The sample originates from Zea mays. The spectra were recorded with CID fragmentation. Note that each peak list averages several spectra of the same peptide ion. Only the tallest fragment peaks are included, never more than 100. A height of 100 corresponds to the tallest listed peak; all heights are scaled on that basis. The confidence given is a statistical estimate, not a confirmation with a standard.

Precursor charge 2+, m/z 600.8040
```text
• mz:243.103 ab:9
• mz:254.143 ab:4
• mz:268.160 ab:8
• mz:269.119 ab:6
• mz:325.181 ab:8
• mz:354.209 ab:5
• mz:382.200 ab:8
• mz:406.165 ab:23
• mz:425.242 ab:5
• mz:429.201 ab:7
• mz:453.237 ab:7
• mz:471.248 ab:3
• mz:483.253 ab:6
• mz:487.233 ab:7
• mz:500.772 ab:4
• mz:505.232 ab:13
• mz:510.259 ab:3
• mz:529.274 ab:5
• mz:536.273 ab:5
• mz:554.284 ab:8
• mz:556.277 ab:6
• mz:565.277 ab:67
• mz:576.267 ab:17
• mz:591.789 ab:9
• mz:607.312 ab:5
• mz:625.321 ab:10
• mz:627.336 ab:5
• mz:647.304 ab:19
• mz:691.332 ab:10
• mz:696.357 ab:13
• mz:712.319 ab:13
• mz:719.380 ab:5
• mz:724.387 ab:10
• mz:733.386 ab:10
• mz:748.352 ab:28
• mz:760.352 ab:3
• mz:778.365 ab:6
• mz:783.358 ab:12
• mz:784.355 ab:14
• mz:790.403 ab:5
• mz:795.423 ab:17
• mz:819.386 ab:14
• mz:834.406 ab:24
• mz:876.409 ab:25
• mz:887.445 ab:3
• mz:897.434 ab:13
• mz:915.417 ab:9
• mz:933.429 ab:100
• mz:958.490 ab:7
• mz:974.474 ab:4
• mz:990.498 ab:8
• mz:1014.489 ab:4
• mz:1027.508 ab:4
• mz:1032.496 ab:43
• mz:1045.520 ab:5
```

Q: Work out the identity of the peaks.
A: y2 +SH 243.10, y3 +Y 406.17, y4 +V 505.23, y5 +A 576.27, y6 +A 647.30, y7 +T 748.35, y8 +A 819.39, y9 +G 876.41, y10 +G 933.43, y11 +V 1032.50, y12++ +P 565.28, b3 +APV 268.16, b4 +G 325.18, b5 +G 382.20, b6 +A 453.24, b7 +T 554.28, b8 +A 625.32, b9 +A 696.36, b10 +V 795.42, b11 +Y 958.49, b12 +S 1045.52, y10-H2O 915.42, y11-H2O 1014.49, y12-H2O++ 556.28, b7-H2O 536.27, b8-H2O 607.31, b12-H2O 1027.51, a5 354.21, a6 425.24, parent-H2O++ 591.79, int PVG 254.14, int PVGGAT 483.25

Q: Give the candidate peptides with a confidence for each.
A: {"APVGGATAAVYSH": 0.99}